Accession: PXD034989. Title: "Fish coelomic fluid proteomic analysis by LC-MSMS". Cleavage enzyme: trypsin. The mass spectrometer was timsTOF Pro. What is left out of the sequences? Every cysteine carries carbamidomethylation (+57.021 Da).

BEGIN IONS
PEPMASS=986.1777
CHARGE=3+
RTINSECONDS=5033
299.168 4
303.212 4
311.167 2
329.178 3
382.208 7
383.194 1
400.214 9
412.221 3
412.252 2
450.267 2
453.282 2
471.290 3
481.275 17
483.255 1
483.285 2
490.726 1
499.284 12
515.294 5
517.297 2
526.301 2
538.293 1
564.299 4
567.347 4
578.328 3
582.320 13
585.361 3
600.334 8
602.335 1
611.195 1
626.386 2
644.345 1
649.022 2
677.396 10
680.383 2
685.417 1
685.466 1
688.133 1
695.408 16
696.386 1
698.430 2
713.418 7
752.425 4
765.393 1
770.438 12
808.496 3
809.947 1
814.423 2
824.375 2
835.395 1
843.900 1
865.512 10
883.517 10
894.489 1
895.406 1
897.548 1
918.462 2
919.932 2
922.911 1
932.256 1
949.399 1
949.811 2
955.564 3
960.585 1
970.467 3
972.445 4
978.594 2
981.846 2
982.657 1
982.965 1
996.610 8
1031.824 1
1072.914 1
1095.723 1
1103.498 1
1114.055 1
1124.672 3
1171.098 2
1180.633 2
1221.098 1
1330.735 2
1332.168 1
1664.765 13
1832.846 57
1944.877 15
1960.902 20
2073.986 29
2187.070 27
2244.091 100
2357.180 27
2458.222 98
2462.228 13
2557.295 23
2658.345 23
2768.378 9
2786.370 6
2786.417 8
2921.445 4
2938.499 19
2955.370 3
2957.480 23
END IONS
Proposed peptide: AVQTVTIGLLQPAPATFYDYYEPDRK (99%)
PTMs: none
Chemical formula: C137H206N32O41
Monoisotopic mass: 2955.5018 Da
Bond coverage: 14 of 25
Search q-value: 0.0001
Stretches of unproven order: A1-V2, P12-A13, P14-D19, Y20-E22, P23-D24, R25-K26
Ions assigned:
- 299.168: b3
- 303.212: y2
- 382.208: b4-18
- 383.194: b4-17
- 400.214: b4
- 412.252: internal GLLQ
- 471.290: a5
- 481.275: b5-18
- 499.284: b5
- 515.294: y4
- 582.320: b6-18
- 600.334: b6
- 695.408: b7-18
- 696.386: b7-17
- 713.418: b7
- 752.425: b8-18
- 770.438: b8
- 824.375: y13-17^2
- 865.512: b9-18
- 883.517: b9
- 970.467: y7
- 972.445: y16-17^2
- 978.594: b10-18
- 996.610: b10
- 1124.672: b11
- 1221.098: y21-17^2
- 1664.765: y13
- 1832.846: y15
- 1960.902: y16
- 2073.986: y17
- 2187.070: y18
- 2244.091: y19
- 2357.180: y20
- 2458.222: y21
- 2557.295: y22
- 2658.345: y23
- 2768.378: y24-18
- 2786.417: y24